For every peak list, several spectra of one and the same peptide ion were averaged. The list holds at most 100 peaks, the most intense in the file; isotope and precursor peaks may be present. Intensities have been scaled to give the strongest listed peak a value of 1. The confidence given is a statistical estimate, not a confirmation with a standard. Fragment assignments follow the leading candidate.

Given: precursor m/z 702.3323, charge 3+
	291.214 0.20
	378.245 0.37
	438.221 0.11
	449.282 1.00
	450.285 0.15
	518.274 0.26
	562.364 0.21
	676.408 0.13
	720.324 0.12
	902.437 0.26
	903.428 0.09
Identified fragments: y1 +K(itraq4) = 291.214, y2 +S = 378.245, y3 +A = 449.282, y4 +I = 562.364, y5 +N = 676.408, b3 +(itraq4)-EML = 518.274, b7-18 = 902.437, y3+i = 450.285, b7-18+i = 903.428
Ranking:
1) (itraq4)-EMLSDSLNNS(ph)NNIASK(itraq4)	45%
2) (itraq4)-EMLSDS(ph)LNNSNNIASK(itraq4)	40%
3) (itraq4)-EMLS(ph)DSLNNSNNIASK(itraq4)	5%

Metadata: The material is from Plasmodium falciparum. The data were collected using HCD fragmentation.